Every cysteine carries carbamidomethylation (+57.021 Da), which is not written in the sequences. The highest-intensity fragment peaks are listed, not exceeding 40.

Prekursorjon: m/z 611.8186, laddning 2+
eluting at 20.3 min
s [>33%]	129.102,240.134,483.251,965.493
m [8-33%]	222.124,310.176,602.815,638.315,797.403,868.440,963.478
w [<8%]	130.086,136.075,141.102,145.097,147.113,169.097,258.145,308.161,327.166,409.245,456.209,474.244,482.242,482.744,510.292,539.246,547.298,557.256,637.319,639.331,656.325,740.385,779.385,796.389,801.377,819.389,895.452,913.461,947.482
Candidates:
1. EKPAGTETVYK (0.99)
PTMs: none
Chemical formula: C54H87N13O19
Backbone bonds with an ion: 10 of 10
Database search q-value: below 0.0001
Residues whose order the peaks leave open: none
Annotation: y1-H2O at 129.102 | y1-NH3 at 130.086 | immonium Y at 136.075 | internal PA-CO at 141.102 | y1 at 147.113 | internal PA at 169.097 | b2-H2O at 240.134 | b2 at 258.145 | y2 at 310.176 | internal PAGT at 327.166 | y3 at 409.245 | internal PAGTE at 456.209 | y9-H2O++ at 474.244 | b5 at 483.251 | y4 at 510.292 | y10++ at 547.298 | internal PAGTET at 557.256 | parent-H2O++ at 602.815 | y5 at 639.331 | y6 at 740.385 | y7-H2O at 779.385 | b8-H2O at 796.389 | y7 at 797.403 | y8 at 868.440 | b9-H2O at 895.452 | b9 at 913.461 | y9-H2O at 947.482 | y9 at 965.493

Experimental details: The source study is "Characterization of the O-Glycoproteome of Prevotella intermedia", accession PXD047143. Taxon: Prevotella intermedia ATCC 25611 = DSM 20706. Sample conditions: strain: ATCC 25611. Enzyme: trypsin. For these measurements the instrument was Orbitrap Fusion Lumos.